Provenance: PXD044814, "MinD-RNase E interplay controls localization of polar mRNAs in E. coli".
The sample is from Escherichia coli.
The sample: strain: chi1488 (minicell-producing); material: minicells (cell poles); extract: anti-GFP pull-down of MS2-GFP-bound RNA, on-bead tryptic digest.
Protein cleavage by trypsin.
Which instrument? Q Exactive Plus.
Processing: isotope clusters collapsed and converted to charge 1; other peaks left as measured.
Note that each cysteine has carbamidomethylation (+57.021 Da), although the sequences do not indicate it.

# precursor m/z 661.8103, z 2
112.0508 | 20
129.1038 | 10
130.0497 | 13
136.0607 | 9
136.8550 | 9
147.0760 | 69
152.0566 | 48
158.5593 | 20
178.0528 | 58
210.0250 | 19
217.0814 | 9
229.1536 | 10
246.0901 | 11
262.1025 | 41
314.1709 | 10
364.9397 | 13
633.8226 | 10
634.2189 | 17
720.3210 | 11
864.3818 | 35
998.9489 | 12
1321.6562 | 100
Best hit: TDVKEM[Oxidation]VELDQ
ID confidence: 0.90
Intensity explained: 26%; Backbone bonds with an ion: 4 of 10; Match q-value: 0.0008; Residues whose order the peaks leave open: T1-D2, V3-M6, V7-L9
Peak labels: 130.0497: y1-NH3 | 147.0760: y1 | 217.0814: b2 | 262.1025: y2 | 720.3210: b6